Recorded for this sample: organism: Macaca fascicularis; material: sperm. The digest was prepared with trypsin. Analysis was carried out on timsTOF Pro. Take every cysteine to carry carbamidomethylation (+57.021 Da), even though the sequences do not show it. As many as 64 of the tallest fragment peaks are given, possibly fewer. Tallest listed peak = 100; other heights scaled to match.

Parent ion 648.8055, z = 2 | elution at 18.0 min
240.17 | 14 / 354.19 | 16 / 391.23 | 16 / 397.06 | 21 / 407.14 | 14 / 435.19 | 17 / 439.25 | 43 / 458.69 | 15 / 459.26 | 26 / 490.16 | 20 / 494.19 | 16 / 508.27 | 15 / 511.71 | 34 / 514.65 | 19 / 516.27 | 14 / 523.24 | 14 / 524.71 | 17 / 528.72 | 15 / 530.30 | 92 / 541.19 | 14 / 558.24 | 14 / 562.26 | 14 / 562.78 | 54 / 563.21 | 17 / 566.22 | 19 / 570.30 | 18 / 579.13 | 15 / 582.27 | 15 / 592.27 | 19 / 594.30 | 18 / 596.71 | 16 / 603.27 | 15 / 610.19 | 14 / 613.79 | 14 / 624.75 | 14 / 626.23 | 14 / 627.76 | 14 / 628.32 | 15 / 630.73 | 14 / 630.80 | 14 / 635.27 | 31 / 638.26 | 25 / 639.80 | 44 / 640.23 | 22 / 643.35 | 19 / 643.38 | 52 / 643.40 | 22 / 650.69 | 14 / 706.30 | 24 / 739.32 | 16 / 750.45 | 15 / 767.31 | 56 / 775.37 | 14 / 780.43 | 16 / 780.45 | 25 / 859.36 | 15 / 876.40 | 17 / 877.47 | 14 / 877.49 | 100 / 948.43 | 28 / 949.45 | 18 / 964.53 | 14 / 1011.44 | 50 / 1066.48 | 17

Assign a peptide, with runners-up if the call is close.
GDCSPHIANIGR, secure, 99%

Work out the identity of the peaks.
439.25 (y8^2+); 459.26 (y4); 530.30 (y5); 562.78 (y10^2+); 639.80 (parent-18^2+); 643.38 (y6); 767.31 (b7); 780.45 (y7); 877.49 (y8); 964.53 (y9)